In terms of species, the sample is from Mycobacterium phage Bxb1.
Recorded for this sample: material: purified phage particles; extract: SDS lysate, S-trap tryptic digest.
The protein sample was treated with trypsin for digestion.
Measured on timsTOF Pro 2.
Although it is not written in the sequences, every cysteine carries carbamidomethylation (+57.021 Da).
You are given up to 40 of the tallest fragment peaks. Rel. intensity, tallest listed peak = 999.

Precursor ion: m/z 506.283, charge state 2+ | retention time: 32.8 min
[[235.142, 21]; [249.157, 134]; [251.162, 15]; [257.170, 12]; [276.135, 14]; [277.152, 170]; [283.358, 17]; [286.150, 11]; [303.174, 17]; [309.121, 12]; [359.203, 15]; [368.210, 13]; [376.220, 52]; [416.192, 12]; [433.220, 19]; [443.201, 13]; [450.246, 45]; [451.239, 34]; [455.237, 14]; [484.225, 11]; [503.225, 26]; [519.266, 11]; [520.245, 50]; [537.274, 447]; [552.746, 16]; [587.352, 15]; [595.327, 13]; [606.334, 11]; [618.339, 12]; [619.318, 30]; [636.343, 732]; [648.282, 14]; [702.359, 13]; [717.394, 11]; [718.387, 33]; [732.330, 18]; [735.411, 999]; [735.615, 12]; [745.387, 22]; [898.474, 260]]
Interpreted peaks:
303.174: y2 +QR
450.246: y3 +F
537.274: y4 +S
636.343: y5 +V
735.411: y6 +V
368.210: y6++
898.474: y7 +Y
277.152: b2 +LY
376.220: b3 +V
286.150: y2-NH3
433.220: y3-NH3
519.266: y4-H2O
520.245: y4-NH3
618.339: y5-H2O
619.318: y5-NH3
717.394: y6-H2O
718.387: y6-NH3
359.203: y6-H2O++
249.157: a2
276.135: int(FQ)
Assignment: LYVVSFQR (very strong)
Modifications: none
Chemical formula: C48H74N12O12
Monoisotopic mass: 1010.5549 Da
Matched intensity: 90%
Backbone bonds with an ion: 6 of 7
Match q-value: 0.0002
Protein match: Minor tail protein (23, Q9B098)
Position in protein: 526-533
Organism: Mycobacterium phage
Measured neutral mass: 1010.551 Da
Order not shown by the fragments: Q7-R8